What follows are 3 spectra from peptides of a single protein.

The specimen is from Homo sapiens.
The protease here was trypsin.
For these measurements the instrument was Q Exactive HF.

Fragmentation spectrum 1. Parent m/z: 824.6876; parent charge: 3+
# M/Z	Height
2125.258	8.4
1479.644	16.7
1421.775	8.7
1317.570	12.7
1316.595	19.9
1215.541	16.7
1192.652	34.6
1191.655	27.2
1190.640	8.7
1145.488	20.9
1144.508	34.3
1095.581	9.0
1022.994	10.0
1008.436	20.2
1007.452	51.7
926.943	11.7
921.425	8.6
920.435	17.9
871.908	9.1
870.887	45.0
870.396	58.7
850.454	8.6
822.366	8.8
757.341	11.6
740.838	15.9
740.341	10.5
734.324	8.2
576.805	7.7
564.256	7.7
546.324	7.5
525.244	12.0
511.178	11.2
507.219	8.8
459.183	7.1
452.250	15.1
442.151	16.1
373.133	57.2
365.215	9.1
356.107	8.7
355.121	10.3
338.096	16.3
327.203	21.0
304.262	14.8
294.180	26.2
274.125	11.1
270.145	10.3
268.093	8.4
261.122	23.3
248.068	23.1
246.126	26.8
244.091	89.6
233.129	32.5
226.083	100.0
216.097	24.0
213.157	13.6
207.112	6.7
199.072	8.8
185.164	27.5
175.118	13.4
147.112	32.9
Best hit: [Acetyl]-SNESC[Carbamidomethyl]LPYYTAHSYSSMSAFK
How sure: firm, 99%
Labelled peaks: 147.112 [y1], 216.097 [a2], 226.083 [b2-H2O], 233.129 [int. PY-CO], 244.091 [b2], 248.068 [int. SC[Carbamidomethyl]], 261.122 [int. PY], 294.180 [y2], 355.121 [b3-H2O], 356.107 [b3-NH3], 365.215 [y3], 373.133 [b3], 442.151 [b4-H2O], 452.250 [y4], 740.341 [y13^2], 740.838 [y13^2+i], 757.341 [y7], 870.396 [y15^2], 920.435 [y8], 926.943 [y16^2], 1007.452 [y9], 1144.508 [y10], 1215.541 [y11], 1316.595 [y12], 1479.644 [y13]

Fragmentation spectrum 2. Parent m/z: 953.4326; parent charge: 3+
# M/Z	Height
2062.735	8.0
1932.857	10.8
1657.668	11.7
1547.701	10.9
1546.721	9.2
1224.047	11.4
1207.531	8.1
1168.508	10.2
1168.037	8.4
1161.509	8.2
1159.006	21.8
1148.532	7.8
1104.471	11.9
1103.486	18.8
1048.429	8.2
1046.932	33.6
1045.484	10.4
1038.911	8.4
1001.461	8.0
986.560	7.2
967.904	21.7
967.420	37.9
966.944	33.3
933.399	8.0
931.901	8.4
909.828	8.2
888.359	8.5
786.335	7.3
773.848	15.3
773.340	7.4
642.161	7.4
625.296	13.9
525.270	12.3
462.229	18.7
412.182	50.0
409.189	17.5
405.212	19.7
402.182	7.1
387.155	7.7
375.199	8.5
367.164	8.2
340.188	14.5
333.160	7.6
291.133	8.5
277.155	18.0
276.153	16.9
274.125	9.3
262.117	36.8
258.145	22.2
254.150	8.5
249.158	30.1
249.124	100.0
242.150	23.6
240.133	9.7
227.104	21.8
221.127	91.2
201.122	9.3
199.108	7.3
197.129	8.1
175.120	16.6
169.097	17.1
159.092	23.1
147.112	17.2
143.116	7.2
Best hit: TFYLQLC[Carbamidomethyl]PSSDTREDLFC[Carbamidomethyl]YWEK
How sure: firm, 99%
Labelled peaks: 147.112 [y1], 159.092 [W immonium], 221.127 [a2], 242.150 [int. LQ], 249.124 [b2], 249.158 [int. YL-CO], 258.145 [y2-H2O], 276.153 [y2], 277.155 [int. YL], 402.182 [int. QLC[Carbamidomethyl]], 405.212 [int. YLQ], 412.182 [b3], 462.229 [y3], 525.270 [b4], 625.296 [y4], 773.848 [y11^2], 966.944 [y15^2], 1045.484 [y7], 1046.932 [y16^2], 1103.486 [y17^2], 1159.006 [y18-NH3^2], 1224.047 [y19^2], 1546.721 [y11], 1932.857 [y15]

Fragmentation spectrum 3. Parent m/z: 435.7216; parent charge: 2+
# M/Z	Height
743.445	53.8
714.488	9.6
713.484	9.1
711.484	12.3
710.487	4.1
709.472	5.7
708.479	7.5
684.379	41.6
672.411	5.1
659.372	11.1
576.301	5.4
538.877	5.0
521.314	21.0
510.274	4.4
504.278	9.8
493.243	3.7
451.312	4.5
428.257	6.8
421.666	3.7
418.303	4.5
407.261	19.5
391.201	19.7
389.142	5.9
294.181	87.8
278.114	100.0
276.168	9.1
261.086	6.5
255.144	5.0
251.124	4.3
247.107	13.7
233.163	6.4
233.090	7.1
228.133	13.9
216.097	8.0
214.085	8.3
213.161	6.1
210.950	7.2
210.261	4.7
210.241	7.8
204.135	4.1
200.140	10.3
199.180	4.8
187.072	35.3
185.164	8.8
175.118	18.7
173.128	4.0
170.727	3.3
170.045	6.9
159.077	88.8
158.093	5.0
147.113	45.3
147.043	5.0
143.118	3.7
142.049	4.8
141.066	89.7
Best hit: GEYNIFK
How sure: firm, 99%
Labelled peaks: 147.113 [y1], 159.077 [a2], 187.072 [b2], 294.181 [y2], 391.201 [int. YNI], 407.261 [y3], 504.278 [y4-NH3], 521.314 [y4], 684.379 [y5]

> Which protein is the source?
Golgi-associated RAB2 interactor protein 3 (GARIN3, Q8TC56).

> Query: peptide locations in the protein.
SNESCLPYYTAHSYSSMSAFK (2-22), GEYNIFK (36-42), TFYLQLCPSSDTREDLFCYWEK (149-170).

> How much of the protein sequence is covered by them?
8% of the protein: 50 of 605 residues.